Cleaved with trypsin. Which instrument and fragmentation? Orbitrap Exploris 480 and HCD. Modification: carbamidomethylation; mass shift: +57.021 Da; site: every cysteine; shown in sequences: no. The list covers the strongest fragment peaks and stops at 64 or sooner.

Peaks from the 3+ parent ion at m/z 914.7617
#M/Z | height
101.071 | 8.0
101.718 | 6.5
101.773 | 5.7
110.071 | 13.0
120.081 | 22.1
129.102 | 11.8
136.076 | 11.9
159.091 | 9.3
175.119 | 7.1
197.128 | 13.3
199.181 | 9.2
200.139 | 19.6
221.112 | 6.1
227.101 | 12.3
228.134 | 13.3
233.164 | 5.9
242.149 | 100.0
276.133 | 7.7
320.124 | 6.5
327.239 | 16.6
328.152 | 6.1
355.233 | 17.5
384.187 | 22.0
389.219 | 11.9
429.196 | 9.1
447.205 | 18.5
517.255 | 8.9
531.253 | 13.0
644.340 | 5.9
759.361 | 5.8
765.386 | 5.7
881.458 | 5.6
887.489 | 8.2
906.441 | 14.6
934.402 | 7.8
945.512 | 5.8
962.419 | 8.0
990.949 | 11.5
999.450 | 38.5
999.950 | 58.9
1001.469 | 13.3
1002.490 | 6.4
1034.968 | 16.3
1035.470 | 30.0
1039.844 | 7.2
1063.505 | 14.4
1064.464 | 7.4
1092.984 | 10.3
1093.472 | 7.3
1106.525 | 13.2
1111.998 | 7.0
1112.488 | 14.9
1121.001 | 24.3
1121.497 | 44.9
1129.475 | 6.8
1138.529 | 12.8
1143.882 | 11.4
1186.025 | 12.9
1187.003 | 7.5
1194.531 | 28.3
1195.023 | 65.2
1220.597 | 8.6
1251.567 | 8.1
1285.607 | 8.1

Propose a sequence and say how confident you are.
GALIFGDAPNNMQQFHNQDIFHDL
Estimated probability: 0.99

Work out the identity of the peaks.
y3: 384.187
y4: 531.253
y5: 644.340
y6: 759.361
y8: 1001.469
y9: 1138.529
y10: 1285.607
y16++: 999.450
y17++: 1034.968
y19++: 1121.001
y20++: 1194.531
b3: 242.149
b4: 355.233
b20++: 1106.525
y9-NH3: 1121.497
y16-NH3++: 990.949
y19-H2O++: 1111.998
y19-NH3++: 1112.488
y20-NH3++: 1186.025
a2: 101.071
a4: 327.239
internal QF: 276.133
internal FGD: 320.124
immonium H: 110.071
immonium F: 120.081
y16++ isotope: 999.950
y17++ isotope: 1035.470
y20++ isotope: 1195.023

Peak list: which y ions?
y3, y4, y5, y6, y8, y9, y10, y16, y17, y19 and y20.

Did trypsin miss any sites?
None were missed.

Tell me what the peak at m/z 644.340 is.
m/z 644.340, ion y5, the last 5 residues (IFHDL), charge 1+.

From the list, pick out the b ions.
b3, b4 and b20.